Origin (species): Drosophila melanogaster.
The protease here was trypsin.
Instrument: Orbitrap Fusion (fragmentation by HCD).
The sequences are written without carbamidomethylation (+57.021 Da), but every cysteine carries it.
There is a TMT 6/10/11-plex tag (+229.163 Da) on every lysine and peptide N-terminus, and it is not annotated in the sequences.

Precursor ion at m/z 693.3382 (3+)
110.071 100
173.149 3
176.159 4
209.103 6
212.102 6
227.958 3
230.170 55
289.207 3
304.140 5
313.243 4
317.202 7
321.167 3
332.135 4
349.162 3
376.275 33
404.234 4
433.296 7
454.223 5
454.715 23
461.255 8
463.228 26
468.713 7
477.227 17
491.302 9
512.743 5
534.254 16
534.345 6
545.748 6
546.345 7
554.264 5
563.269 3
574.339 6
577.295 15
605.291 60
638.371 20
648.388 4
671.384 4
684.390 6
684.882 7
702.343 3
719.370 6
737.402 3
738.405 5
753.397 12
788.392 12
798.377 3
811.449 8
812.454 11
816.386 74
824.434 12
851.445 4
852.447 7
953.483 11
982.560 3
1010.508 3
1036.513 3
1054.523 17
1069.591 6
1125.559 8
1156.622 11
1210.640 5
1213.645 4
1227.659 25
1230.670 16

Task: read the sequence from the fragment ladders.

From precursor m/z 693.3382 and charge 3+, the neutral mass comes to 2076.993 Da.

Take water plus a proton (19.018) as the start and read the y series from the C-terminus:
y1 376.275: +357.257 = K(+229.16)
y2 491.302: +115.027 = D
y3 638.371: +147.069 = F
y4 753.397: +115.026 = D
y5 824.434: +71.037 = A
y6 953.483: +129.049 = E
y7 1054.523: +101.040 = T
y8 1125.559: +71.036 = A
Going from the last y ion to the whole peptide (MH+): 952.44 = a gap, not read here

b series, reading in from the N-terminus, initial value a proton (1.007):
b1 317.202: +316.195 = S with the terminal +229.16
b2 477.227: +160.025 = C(+57.02)
b3 534.254: +57.027 = G
b4 605.291: +71.037 = A
b5 702.343: +97.052 = P
b6 816.386: +114.043 = N

Given the precursor mass, the b ion at 816.386 and the y ion at 1125.559 break bonds that are 137.06 apart: H

SCGAPNHATEADFDK, calculated mass 2076.994 Da, is the peptide that was matched.

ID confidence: 99%
Peak labels: 376.275 y1, 491.302 y2, 638.371 y3, 753.397 y4, 824.434 y5, 953.483 y6, 1054.523 y7, 1125.559 y8, 317.202 b1, 477.227 b2, 534.254 b3, 605.291 b4, 702.343 b5, 816.386 b6, 512.743 b8++, 563.269 b9++, 1036.513 y7-H2O, 798.377 b6-H2O, 468.713 b7-NH3++, 554.264 b9-H2O++, 289.207 a1, 577.295 a4, 788.392 a6, 209.103 int(HA), 212.102 int(PN), 349.162 int(PNH), 110.071 immonium H, 230.170 whole tag